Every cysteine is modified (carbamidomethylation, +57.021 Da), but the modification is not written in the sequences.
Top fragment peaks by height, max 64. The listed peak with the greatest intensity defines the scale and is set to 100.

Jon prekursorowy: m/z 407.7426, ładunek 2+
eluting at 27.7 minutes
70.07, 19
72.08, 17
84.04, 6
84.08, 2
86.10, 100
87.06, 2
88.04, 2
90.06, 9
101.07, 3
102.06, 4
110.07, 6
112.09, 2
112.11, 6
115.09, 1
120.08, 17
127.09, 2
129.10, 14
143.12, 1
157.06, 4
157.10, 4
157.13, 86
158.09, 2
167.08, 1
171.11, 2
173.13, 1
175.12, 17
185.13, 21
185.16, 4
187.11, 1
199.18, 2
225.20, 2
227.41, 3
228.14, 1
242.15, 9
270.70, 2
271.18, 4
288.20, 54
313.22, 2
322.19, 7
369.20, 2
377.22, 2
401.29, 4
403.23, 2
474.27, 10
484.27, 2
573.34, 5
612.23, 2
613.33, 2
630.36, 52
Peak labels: y1 +R 175.12; y2 +L 288.20; y3 +D 403.23; y4 +A 474.27; y5 +V 573.34; y6 +G 630.36; b2 +AL 185.13; b3 +G 242.15; y1-NH3 158.09; y2-NH3 271.18; y6-NH3 613.33; a2 157.13; internal GV-CO 129.10; internal LG-CO 143.12; internal GV 157.10; internal LG 171.11; imm V 72.08; imm L/I 86.10; imm D 88.04; imm R-NH3 112.09
Peptide: ALGVADLR [confident, 99%]
Modified residues: none
Elemental formula: C35H63N11O11
Monoisotopic mass: 813.4709 Da
Explained intensity: 77%
Bond coverage: 6 of 7
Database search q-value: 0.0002
Species: Myxococcus xanthus
Observed mass: 813.471 Da
Order not fixed by the main ion series: A1-L2

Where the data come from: Sample origin: Myxococcus xanthus DK 1622. Sample conditions: strain: DK1622 derivative. The sample was digested using trypsin. Recorded on Q Exactive.